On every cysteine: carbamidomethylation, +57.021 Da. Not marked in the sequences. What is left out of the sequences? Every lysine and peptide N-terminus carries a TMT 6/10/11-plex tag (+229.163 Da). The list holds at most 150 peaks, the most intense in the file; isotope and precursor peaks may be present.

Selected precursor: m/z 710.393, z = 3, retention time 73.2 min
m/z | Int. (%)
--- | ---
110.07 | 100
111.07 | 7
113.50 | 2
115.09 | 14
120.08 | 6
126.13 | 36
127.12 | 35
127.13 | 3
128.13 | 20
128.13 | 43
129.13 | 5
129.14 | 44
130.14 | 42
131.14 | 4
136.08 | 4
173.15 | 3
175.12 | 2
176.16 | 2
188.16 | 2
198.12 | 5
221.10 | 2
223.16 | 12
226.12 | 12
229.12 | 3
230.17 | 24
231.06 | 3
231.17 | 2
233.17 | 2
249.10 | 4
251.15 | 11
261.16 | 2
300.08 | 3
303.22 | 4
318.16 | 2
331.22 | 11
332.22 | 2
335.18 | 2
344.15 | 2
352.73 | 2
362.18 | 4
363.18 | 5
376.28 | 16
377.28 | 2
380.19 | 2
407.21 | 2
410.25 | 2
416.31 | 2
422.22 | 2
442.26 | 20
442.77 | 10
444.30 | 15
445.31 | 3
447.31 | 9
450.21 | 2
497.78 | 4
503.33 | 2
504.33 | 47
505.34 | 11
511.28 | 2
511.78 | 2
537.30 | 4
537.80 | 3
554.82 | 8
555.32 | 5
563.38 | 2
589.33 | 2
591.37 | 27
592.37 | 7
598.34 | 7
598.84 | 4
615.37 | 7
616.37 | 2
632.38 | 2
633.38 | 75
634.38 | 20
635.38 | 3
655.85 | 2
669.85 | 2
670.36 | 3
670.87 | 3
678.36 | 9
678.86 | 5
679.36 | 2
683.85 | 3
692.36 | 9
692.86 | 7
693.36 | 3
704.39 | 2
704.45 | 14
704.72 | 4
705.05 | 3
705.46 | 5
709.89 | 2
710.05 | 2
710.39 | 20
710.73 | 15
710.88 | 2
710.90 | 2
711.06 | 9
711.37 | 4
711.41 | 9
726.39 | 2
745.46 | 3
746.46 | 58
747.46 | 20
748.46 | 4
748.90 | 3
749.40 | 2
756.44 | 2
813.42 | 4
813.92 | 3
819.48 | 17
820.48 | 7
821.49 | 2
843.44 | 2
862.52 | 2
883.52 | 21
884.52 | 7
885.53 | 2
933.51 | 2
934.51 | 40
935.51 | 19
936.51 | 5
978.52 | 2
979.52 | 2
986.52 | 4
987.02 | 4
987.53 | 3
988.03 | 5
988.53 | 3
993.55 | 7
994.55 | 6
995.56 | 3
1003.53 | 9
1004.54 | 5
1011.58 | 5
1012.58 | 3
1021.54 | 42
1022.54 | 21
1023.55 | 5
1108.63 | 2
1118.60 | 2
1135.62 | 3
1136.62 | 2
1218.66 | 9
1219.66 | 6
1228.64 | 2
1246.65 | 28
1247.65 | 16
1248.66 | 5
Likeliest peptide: TLFLDDSPQHLEGAK, confident, 99%
PTMs: only the fixed ones
Calculated mass: 2128.1570 Da
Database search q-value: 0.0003
From protein: HAD-superfamily hydrolase subfamily IA, variant 3 (Synpcc7942_1005, Q31PI4)
Protein positions: 175-189
Order not fixed by the main ion series: none
Interpreted peaks:
* 110.07 = immonium H
* 111.07 = immonium H isotope
* 120.08 = immonium F
* 126.13 = reporter ion
* 127.12 = reporter ion
* 127.13 = reporter ion
* 128.13 = reporter ion
* 128.13 = reporter ion
* 129.13 = reporter ion
* 129.14 = reporter ion
* 130.14 = reporter ion
* 131.14 = reporter ion
* 198.12 = internal PQ-CO
* 223.16 = internal HL-CO
* 226.12 = internal PQ
* 229.12 = internal LD
* 230.17 = whole tag
* 231.06 = internal DD
* 231.17 = whole tag isotope
* 233.17 = internal LF-CO
* 251.15 = internal HL
* 261.16 = internal LF
* 303.22 = a1
* 331.22 = b1
* 332.22 = b1 isotope
* 344.15 = internal LDD
* 362.18 = internal HLE-H2O
* 363.18 = internal PQH
* 376.28 = y1
* 377.28 = y1 isotope
* 380.19 = internal HLE
* 416.31 = a2
* 442.26 = y6 2+
* 442.77 = y6 2+ isotope
* 444.30 = b2
* 445.31 = b2 isotope
* 447.31 = y2
* 450.21 = internal SPQH
* 497.78 = y7-NH3 2+
* 504.33 = y3
* 505.34 = y3 isotope
* 554.82 = y8 2+
* 555.32 = y8 2+ isotope
* 563.38 = a3
* 589.33 = y9-H2O 2+
* 591.37 = b3
* 592.37 = b3 isotope
* 598.34 = y9 2+
* 598.84 = y9 2+ isotope
* 615.37 = y4-H2O
* 616.37 = y4-H2O isotope
* 633.38 = y4
* 634.38 = y4 isotope
* 635.38 = y4 2nd isotope
* 655.85 = y10 2+
* 683.85 = b10-NH3 2+
* 692.36 = b10 2+
* 692.86 = b10 2+ isotope
* 693.36 = b10 2+ 2nd isotope
* 704.39 = parent-H2O 3+
* 704.45 = b4
* 704.72 = parent-NH3 3+
* 705.05 = parent-NH3 3+ isotope
* 705.46 = b4 isotope
* 710.39 = parent 3+
* 710.73 = parent 3+ isotope
* 711.06 = parent 3+ 2nd isotope
* 746.46 = y5
* 747.46 = y5 isotope
* 748.46 = y5 2nd isotope
* 748.90 = b11 2+
* 749.40 = b11 2+ isotope
* 813.42 = b12 2+
* 813.92 = b12 2+ isotope
* 819.48 = b5
* 820.48 = b5 isotope
* 821.49 = b5 2nd isotope
* 843.44 = y13 2+
* 883.52 = y6
* 884.52 = y6 isotope
* 885.53 = y6 2nd isotope
* 934.51 = b6
* 935.51 = b6 isotope
* 936.51 = b6 2nd isotope
* 993.55 = a7
* 994.55 = a7 isotope
* 995.56 = a7 2nd isotope
* 1003.53 = b7-H2O
* 1004.54 = b7-H2O isotope
* 1011.58 = y7
* 1012.58 = y7 isotope
* 1021.54 = b7
* 1022.54 = b7 isotope
* 1023.55 = b7 2nd isotope
* 1108.63 = y8
* 1118.60 = b8
* 1218.66 = a9
* 1219.66 = a9 isotope
* 1228.64 = b9-H2O
* 1246.65 = b9
* 1247.65 = b9 isotope
* 1248.66 = b9 2nd isotope

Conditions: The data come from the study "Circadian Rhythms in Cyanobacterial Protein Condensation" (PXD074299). The analysed material came from Synechococcus elongatus PCC 7942 = FACHB-805. Pellet and supernatant proteins chloroform-methanol extracted, trypsin digested, TMT labelled and fractionated; nano C18 Reprosil column, 180 min ACN gradient, Orbitrap Fusion Lumos DDA top20 HCD. Recorded for this sample: strain: PCC 7942; time: dawn; extract: insoluble pellet fraction. Protein digestion was performed with trypsin. The peptide ions were fragmented by HCD; the mass spectrometer was Orbitrap Fusion Lumos.